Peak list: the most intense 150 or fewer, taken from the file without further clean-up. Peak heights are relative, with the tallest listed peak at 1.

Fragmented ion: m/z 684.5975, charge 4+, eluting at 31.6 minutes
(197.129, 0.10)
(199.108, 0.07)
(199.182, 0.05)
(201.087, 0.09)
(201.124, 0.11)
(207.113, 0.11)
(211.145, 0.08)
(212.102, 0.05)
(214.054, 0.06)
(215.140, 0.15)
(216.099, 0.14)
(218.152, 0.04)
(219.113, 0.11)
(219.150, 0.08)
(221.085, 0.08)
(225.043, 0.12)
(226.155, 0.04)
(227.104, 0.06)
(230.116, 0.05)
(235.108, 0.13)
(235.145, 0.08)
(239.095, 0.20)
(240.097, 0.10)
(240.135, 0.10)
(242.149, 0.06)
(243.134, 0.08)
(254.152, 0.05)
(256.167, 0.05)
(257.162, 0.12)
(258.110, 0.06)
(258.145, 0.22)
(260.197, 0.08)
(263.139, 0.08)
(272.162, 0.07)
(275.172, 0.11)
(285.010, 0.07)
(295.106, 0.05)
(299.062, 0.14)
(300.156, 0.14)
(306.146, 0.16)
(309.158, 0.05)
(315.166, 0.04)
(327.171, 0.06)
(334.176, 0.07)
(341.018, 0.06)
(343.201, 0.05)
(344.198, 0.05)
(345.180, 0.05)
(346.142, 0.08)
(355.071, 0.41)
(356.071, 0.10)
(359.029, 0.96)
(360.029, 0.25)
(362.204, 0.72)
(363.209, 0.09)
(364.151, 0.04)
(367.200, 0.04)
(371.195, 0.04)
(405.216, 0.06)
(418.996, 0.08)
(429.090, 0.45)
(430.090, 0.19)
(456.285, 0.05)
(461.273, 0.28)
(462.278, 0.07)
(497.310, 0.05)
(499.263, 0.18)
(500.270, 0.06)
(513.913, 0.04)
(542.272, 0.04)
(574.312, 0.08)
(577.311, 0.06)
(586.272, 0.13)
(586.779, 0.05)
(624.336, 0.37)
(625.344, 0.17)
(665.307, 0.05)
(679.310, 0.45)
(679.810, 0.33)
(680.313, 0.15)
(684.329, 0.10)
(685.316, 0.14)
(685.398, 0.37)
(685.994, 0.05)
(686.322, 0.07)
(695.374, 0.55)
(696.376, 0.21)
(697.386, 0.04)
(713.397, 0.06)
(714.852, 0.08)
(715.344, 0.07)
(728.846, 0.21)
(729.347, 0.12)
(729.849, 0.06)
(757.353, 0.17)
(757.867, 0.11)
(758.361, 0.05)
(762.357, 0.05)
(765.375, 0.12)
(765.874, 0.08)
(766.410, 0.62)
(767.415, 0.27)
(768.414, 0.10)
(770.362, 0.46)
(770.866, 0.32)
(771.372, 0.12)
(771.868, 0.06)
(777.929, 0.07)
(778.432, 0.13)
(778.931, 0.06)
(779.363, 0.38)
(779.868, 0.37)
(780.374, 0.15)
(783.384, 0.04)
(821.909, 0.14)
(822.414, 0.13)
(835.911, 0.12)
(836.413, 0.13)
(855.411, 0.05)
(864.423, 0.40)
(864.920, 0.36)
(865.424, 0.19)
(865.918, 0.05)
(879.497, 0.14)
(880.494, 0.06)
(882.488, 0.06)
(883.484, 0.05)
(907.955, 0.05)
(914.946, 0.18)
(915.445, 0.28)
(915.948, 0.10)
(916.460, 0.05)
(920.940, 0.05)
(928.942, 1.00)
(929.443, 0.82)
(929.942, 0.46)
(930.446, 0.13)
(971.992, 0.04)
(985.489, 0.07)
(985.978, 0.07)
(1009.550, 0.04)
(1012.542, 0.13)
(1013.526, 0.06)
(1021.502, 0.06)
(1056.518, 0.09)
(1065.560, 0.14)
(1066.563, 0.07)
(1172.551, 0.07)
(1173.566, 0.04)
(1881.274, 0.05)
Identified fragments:
- 275.17: y2 +QK
- 362.20: y3 +S
- 461.27: y4 +V
- 624.34: y5 +Y
- 695.37: y6 +A
- 766.41: y7 +A
- 879.50: y8 +L
- 1065.56: y10 +GE
- 499.26: b5
- 1056.52: b10
- 586.27: b11^2+ +D
- 679.31: b13^2+ +GE
- 728.85: b14^2+ +V
- 779.36: b15^2+ +T
- 835.91: b16^2+ +L
- 864.42: b17^2+ +G
- 928.94: b18^2+ +E
- 985.49: b19^2+ +L
- 257.16: y2-H2O
- 258.15: y2-NH3
- 345.18: y3-NH3
- 770.36: b15-H2O^2+
- 855.41: b17-H2O^2+
- 197.13: int. TL-H2O
- 201.12: int. VT
- 207.11: int. AY-CO
- 215.14: int. TL
- 216.10: int. TN
- 235.11: int. AY
- 235.15: int. YV-CO
- 243.13: int. EL
- 254.15: int. TLG-H2O
- 256.17: int. LAA
- 263.14: int. YV
- 272.16: int. TLG
- 300.16: int. LGE
- 306.15: int. AAY
- 315.17: int. VSQ
- 334.18: int. AYV
- 371.20: int. GELA
- 405.22: int. AAYV
- 363.21: y3 iso1
- 462.28: y4 iso1
- 500.27: b5 iso1
- 625.34: y5 iso1
- 679.81: b13^2+ iso1
- 680.31: b13^2+ iso2
- 696.38: y6 iso1
- 729.35: b14^2+ iso1
- 729.85: b14^2+ iso2
- 767.42: y7 iso1
- 768.41: y7 iso2
- 770.87: b15-H2O^2+ iso1
- 771.37: b15-H2O^2+ iso2
- 771.87: b15-H2O^2+ iso3
- 779.87: b15^2+ iso1
- 780.37: b15^2+ iso2
- 836.41: b16^2+ iso1
- 864.92: b17^2+ iso1
- 865.42: b17^2+ iso2
- 865.92: b17^2+ iso3
- 880.49: y8 iso1
- 929.44: b18^2+ iso1
- 929.94: b18^2+ iso2
- 930.45: b18^2+ iso3
- 1066.56: y10 iso1
First choice: GLRGDADTNRDGEVTLGELAAYVSQK (0.99)
Modifications: none
Elemental formula: C114H187N35O43
Explained intensity: 61%
Neutral mass: 2734.361 Da

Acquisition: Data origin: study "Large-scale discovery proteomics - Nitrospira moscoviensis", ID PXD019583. Source organism: Nitrospira moscoviensis. The sample: strain: M-1; genome: NZ_CP011801.1; material: cells; medium: NOB mineral salts medium with nitrite; setting: membrane bioreactor, steady state; extract: membrane protein fraction (DDM solubilised). Digest: trypsin. What were the spectra measured on? Q Exactive.